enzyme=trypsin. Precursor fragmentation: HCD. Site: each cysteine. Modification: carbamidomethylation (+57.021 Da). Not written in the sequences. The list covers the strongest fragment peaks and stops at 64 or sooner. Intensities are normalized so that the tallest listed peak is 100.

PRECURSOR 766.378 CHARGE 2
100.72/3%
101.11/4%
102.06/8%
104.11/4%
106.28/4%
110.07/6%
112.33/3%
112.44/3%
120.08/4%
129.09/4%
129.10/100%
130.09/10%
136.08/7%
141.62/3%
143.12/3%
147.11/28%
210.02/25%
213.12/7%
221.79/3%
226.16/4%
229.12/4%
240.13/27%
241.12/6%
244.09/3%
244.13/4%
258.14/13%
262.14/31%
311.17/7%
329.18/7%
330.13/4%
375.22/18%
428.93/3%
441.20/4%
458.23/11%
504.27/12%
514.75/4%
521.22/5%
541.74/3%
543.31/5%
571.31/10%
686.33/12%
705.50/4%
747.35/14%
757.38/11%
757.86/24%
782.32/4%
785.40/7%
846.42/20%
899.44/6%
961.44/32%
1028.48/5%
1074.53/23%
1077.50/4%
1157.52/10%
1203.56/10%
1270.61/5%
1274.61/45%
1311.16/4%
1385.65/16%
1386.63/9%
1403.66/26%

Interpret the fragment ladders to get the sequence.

The precursor at m/z 766.378 with charge 2+ has a neutral mass of 1530.741 Da.

y ions, from the C-terminus, starting at water plus a proton (19.018):
y1 147.11: +128.09 = K
y2 262.14: +115.03 = D
y3 375.22: +113.08 = L/I
y4 504.27: +129.05 = E
y6 747.35: +243.08 = a gap that may be D + Q, or E + N (this step gives no order)
y7 846.42: +99.07 = V
y8 961.44: +115.02 = D
y9 1074.53: +113.09 = L/I
y10 1203.56: +129.03 = E
y11 1274.61: +71.05 = A
y12 1403.66: +129.05 = E
Whole peptide (MH+) minus the last y ion: 128.09 = K

b series from the N-terminal end, starting value H+ (1.007):
b2 258.14: +257.13 = a gap that may be A + W, or E + K, or R + T (this step gives no order)
b3 329.18: +71.04 = A
b4 458.23: +129.05 = E
b5 571.31: +113.08 = L/I
b6 686.33: +115.02 = D
b7 785.40: +99.07 = V
b8 899.44: +114.04 = N
b9 1028.48: +129.04 = E
b10 1157.52: +129.04 = E
b11 1270.61: +113.09 = L/I
b12 1385.65: +115.04 = D
Gap from the last b ion to MH+ - H2O: 128.09 = K

Spectrum assigned to KEAELDVNEELDK (calc. 1530.741 Da). Note that the steps do not separate L from I.

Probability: 99%
Peak assignments: 101.11 a1, 102.06 imm E, 129.10 y1-H2O, 130.09 y1-NH3, 147.11 y1, 229.12 internal LD, 240.13 b2-H2O, 241.12 b2-NH3, 244.09 internal NE, 244.13 y2-H2O, 258.14 b2, 262.14 y2, 311.17 b3-H2O, 329.18 b3, 330.13 internal EAE, 375.22 y3, 441.20 b4-NH3, 458.23 b4, 504.27 y4, 514.75 b9(2+), 543.31 a5, 571.31 b5, 686.33 b6, 747.35 y6, 757.38 p-H2O(2+), 757.86 p-NH3(2+), 785.40 b7, 846.42 y7, 899.44 b8, 961.44 y8, 1028.48 b9, 1074.53 y9, 1157.52 b10, 1203.56 y10, 1270.61 b11, 1274.61 y11, 1385.65 b12, 1386.63 y12-NH3, 1403.66 y12